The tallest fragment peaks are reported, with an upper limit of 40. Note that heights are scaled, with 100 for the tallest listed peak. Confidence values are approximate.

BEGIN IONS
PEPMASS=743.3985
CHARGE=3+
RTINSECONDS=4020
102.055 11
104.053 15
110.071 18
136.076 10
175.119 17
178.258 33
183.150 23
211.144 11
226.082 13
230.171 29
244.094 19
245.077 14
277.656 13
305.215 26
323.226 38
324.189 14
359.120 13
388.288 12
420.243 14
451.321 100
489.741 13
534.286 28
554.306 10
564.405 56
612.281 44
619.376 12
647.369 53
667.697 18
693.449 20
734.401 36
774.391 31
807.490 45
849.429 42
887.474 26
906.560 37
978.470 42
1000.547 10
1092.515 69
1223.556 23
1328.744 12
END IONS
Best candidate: [TMTpro]-DNISDENMVVNELK[TMTpro]
ID confidence: almost certain, 99%
Modifications: a TMTpro tag on the N-terminus and a TMTpro tag on K14
Monoisotopic mass: 2227.1651 Da
Bond coverage: 13 of 13
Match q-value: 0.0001
Species: Mus musculus
Precursor neutral mass: 2227.174 Da
Order taken from the database: none
Interpreted peaks:
y1: 451.321
y2: 564.405
y3: 693.449
y4: 807.490
y5: 906.560
b1: 420.243
b2: 534.286
b3: 647.369
b4: 734.401
b5: 849.429
b6: 978.470
b7: 1092.515
b8: 1223.556
a3: 619.376
internal EN-H2O: 226.082
internal EN: 244.094
internal DE: 245.077
internal DEN: 359.120
E immonium: 102.055
M immonium: 104.053
tag ion: 305.215

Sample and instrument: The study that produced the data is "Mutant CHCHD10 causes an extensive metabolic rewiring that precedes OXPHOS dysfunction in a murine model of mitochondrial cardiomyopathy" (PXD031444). Species of origin: Mus musculus. Recorded for this sample: material: heart. The protease here was trypsin. Precursors were fragmented using HCD; instrument: Orbitrap Fusion Lumos.